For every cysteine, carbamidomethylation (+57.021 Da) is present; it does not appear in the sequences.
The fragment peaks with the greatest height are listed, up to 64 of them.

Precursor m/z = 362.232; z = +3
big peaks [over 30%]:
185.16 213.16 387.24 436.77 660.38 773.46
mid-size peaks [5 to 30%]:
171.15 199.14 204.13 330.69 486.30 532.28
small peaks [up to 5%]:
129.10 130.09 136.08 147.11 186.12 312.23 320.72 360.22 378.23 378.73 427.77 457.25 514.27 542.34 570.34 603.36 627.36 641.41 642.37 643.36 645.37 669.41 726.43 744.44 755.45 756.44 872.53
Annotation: 129.10 (y1-H2O); 130.09 (y1-NH3); 147.11 (y1); 171.15 (internal-VV-CO); 185.16 (a2); 186.12 (y2-H2O); 199.14 (internal-VV); 204.13 (y2); 213.16 (b2); 312.23 (b3); 330.69 (y7++); 360.22 (y4); 378.23 (y8-H2O++); 387.24 (y8++); 427.77 (y9-H2O++); 436.77 (y9++); 486.30 (y10++); 603.36 (y6); 642.37 (y7-H2O); 643.36 (y7-NH3); 660.38 (y7); 755.45 (y8-H2O); 756.44 (y8-NH3); 773.46 (y8); 872.53 (y9)
Assignment: LVVLGSRGVGK
Chance of being right: 0.99
PTMs: none
Chemical formula: C48H89N15O13
Monoisotopic mass: 1083.6764 Da
Intensity explained: 92%
Bond coverage: 8 of 10
Measured neutral mass: 1083.674 Da

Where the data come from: Sample conditions: run type: standard. The method of fragmentation was HCD. These are synthetic peptides, not a digest.